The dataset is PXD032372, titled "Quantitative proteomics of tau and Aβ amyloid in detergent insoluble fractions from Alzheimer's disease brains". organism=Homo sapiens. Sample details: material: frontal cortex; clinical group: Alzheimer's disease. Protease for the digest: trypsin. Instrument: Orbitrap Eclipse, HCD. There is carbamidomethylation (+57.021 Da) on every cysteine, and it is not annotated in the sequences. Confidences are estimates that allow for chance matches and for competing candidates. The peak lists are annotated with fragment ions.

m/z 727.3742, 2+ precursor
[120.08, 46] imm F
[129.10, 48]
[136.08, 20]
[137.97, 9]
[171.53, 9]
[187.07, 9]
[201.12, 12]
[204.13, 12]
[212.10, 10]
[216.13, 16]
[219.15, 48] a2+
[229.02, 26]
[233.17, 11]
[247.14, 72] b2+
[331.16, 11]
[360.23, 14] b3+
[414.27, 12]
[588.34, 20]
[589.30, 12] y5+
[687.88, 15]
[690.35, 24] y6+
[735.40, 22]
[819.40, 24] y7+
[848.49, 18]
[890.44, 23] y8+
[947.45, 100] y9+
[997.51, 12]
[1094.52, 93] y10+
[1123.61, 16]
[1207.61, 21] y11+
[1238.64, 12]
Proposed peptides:
1. VFLFGAETSQAQR (prob. 0.99)
Modifications: none
Elemental formula: C65H100N18O20
Calculated mass: 1452.7361 Da
Share of listed intensity explained: 60%
Cleavages seen: 7 of 12
Organism: Homo sapiens
Measured neutral mass: 1452.734 Da
Stretches of unproven order: V1-F2, S9-R13